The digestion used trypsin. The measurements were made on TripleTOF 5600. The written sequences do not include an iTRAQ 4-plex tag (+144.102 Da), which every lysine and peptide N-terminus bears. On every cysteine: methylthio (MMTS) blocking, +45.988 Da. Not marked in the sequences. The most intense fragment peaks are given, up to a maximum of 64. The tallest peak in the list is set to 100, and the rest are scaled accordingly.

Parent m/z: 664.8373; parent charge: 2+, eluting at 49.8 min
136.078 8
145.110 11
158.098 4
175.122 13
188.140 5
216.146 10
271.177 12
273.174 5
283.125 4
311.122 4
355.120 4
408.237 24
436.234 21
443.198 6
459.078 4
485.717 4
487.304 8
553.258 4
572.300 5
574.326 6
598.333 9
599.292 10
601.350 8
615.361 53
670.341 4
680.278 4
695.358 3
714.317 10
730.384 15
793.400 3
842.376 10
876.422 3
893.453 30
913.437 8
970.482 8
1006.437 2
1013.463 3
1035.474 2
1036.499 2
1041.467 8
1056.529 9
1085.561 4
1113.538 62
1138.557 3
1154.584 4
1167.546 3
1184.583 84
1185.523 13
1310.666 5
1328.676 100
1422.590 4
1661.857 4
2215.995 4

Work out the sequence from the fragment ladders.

The neutral mass calculated from the precursor m/z 664.8373 and charge 2+ is 1327.660 Da.

Here is the y series, read from the C-terminus and starting from water plus a proton (19.018):
y1 175.122: +156.104 = R
y? 487.304: +312.182 = a stretch of undetermined residues
y? 615.361: +128.057 = Q
y? 730.384: +115.023 = D
y? 893.453: +163.069 = Y
y? 1056.529: +163.076 = Y
y? 1113.538: +57.009 = G
Difference between MH+ and the last y ion: 215.13 = A with the terminal +144.10

b series, reading in from the N-terminus, initial value a proton (1.007):
b1 216.146: +215.139 = A with the terminal +144.10
b2 273.174: +57.028 = G
b3 436.234: +163.060 = Y
b4 599.292: +163.058 = Y
b5 714.317: +115.025 = D
b6 842.376: +128.059 = Q
b? 1041.467: +199.091 = tentatively A + Q, order unknown
Taking water and the last b ion from MH+ leaves 269.19 = tentatively L/I + R, order unknown

Between the cleavages of b 1041.467 and y 175.122, by the precursor mass: 113.09 = L/I

Combined: AGYYDQ[gap 199.091]LR. These steps give only the mass of each gap. Leu and Ile weigh the same, so both are written L.

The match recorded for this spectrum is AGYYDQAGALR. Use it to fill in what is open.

- AGA: calculated 199.096, observed 199.091
Peptide mass: 1327.664 Da (calculated).

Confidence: almost certain, 99%
Annotation:
m/z 136.078: Imm-Y
m/z 145.110: cleaved tag
m/z 175.122: y1
m/z 216.146: b1
m/z 271.177: y2-17
m/z 273.174: b2
m/z 408.237: a3
m/z 436.234: b3
m/z 487.304: y5
m/z 598.333: y6-17
m/z 599.292: b4
m/z 615.361: y6
m/z 714.317: b5
m/z 730.384: y7
m/z 842.376: b6
m/z 876.422: y8-17
m/z 893.453: y8
m/z 913.437: b7
m/z 1041.467: b9
m/z 1056.529: y9
m/z 1113.538: y10
m/z 1154.584: b10
m/z 1328.676: p